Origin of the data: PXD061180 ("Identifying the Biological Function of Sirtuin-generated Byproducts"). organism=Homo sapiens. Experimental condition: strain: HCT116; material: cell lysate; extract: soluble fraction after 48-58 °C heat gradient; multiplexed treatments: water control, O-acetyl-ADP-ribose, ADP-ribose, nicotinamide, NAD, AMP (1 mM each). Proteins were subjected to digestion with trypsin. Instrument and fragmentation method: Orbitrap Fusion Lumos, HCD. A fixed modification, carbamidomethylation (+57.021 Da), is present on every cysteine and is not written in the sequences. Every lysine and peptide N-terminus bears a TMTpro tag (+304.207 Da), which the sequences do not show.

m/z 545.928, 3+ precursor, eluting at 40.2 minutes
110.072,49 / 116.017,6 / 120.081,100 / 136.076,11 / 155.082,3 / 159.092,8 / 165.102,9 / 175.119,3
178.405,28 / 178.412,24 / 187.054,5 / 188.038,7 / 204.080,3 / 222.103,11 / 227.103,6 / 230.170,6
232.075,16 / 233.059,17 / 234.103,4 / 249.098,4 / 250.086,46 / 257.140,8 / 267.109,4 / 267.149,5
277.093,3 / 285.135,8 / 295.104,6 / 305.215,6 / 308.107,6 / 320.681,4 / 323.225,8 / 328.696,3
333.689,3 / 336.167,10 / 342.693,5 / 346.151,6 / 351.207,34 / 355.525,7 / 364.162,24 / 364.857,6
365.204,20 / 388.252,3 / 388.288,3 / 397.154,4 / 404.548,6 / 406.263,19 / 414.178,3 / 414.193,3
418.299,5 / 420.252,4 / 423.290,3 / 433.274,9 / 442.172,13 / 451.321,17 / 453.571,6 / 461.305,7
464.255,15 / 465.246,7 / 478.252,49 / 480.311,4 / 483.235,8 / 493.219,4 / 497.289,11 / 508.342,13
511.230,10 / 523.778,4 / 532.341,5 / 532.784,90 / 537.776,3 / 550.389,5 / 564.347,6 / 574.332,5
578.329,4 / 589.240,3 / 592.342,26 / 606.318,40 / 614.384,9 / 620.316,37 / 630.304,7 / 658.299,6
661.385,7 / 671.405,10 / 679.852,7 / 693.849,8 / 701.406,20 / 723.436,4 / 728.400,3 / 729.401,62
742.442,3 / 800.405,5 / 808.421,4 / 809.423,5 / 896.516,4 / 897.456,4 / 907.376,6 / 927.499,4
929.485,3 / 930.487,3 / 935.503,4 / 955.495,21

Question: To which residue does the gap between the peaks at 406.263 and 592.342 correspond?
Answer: Delta = 186.079; match: tryptophan (W) (residue mass 186.079).

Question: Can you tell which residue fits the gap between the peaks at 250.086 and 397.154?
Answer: Spacing 147.068 -> phenylalanine (F), residue mass 147.068.

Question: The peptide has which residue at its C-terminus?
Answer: It is alanine (A).

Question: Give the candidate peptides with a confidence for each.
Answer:
- TWHPEHFFCA: 98%

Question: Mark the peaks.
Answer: 120.081 imm F, 729.401 b3, 478.252 b5^2, 110.072 imm H, 250.086 y2, 620.316 b7^2, 592.342 b2, 364.162 internal HPE, 955.495 b5, 701.406 a3, 365.204 b3^2, 406.263 b1, 232.075 y2-18, 511.230 internal PEHF, 257.140 internal HF-28, 693.849 b8^2, 285.135 internal HF, 159.092 imm W, 346.151 internal HPE-18, 564.347 a2, 658.299 internal PEHFF, 308.107 internal FC, 907.376 y7, 227.103 internal PE, 305.215 tag ion, 574.332 b2-18, 267.109 internal EH, 927.499 a5, 249.098 internal EH-18, 397.154 y3, 537.776 b6-18^2, 414.178 internal EHF

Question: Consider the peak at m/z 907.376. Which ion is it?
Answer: For m/z 907.376, the assignment is y7: the last 7 residues (PEHFFCA), charge 1+.